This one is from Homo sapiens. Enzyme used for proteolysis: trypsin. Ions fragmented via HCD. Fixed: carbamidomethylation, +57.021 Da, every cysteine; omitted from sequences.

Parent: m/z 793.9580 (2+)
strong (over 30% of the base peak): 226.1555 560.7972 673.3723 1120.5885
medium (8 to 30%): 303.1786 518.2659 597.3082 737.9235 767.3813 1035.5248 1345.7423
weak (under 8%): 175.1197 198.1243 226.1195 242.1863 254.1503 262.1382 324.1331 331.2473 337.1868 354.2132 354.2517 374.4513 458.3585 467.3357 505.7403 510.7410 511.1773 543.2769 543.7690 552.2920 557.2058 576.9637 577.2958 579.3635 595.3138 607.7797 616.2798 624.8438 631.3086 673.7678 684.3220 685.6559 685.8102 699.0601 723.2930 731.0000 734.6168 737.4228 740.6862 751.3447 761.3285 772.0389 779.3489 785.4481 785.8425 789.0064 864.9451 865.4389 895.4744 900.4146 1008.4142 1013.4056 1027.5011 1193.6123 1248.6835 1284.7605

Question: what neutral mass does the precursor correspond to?
The expression (m/z − 1.00728) × 2 evaluates to 1585.901 Da.

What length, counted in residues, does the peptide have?
13 residues in total.

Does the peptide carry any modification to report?
No reportable modification.

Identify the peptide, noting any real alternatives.
IKPKPQKPTHEQR, 0.99

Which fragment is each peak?
175.12 y1, 198.12 int. PQ-CO, 226.12 int. PQ, 226.16 int. KP, 242.19 b2, 303.18 y2, 354.21 int. KPQ, 354.25 int. KPK, 467.34 b4, 560.80 y9²⁺, 579.36 int. PKPQK, 624.84 y10²⁺, 673.37 y11²⁺, 737.42 y12²⁺, 737.92 y12²⁺ 13C, 767.38 y6, 785.45 precursor-NH3²⁺, 895.47 y7, 1120.59 y9, 1248.68 y10, 1345.74 y11

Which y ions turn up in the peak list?
y1, y2, y6, y7, y9, y10, y11 and y12.